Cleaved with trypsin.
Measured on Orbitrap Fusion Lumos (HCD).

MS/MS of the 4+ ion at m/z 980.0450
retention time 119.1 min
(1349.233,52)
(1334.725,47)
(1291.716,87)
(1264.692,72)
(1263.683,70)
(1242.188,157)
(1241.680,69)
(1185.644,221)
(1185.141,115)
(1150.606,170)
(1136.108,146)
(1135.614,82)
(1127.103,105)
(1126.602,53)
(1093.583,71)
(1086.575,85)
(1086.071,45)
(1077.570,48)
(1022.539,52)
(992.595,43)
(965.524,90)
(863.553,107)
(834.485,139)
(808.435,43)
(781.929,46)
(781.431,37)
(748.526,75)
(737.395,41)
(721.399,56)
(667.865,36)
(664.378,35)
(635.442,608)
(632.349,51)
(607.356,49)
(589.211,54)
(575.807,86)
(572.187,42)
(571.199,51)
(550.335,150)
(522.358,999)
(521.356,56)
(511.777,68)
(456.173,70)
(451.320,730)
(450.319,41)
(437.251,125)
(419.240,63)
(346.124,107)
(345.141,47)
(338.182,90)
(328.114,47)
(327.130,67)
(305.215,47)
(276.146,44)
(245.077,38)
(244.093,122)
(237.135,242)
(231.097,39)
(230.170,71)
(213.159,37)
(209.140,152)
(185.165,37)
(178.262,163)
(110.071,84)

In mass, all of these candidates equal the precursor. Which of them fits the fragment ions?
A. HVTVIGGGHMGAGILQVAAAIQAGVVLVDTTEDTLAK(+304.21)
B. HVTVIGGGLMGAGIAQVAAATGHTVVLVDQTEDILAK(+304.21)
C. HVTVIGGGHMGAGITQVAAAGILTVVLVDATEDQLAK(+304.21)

B (HVTVIGGGLMGAGIAQVAAATGHTVVLVDQTEDILAK(+304.21)).

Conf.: 0.99
Peaks accounted for: 522.358 y2; 451.320 y1; 635.442 y3; 237.135 b2; 1185.644 b26 2+ isotope; 1150.606 b13; 1242.188 b27 2+ isotope; 209.140 a2; 550.335 b5; 1136.108 b25 2+ isotope; 834.485 b9; 437.251 b4; 244.093 internal DQ; 1185.141 b26 2+; 346.124 internal TED; 863.553 y5; 1127.103 b25-NH3 2+; 338.182 b3; 965.524 b10; 575.807 b13 2+; 1086.575 b24 2+ isotope; 110.071 Imm-H; 1135.614 b25 2+; 748.526 y4; 1264.692 b14 isotope; 1093.583 b12; 1263.683 b14; 1241.680 b27 2+; 511.777 b11 2+; 327.130 internal DQT-H2O; 419.240 b4-H2O; 721.399 b8; 1126.602 b25-H2O 2+; 1022.539 b11; 632.349 b14 2+; 607.356 b6; 1077.570 b24-NH3 2+; 345.141 internal DQT; 1334.725 b15; 328.114 internal TED-H2O; 305.215 cleaved tag; 781.929 b17 2+ isotope; 1086.071 b24 2+; 992.595 y6; 808.435 b18-NH3 2+; 231.097 internal TE; 245.077 internal ED; 213.159 internal VI; 781.431 b17 2+; 185.165 internal VI-CO; 667.865 b15 2+; 664.378 b7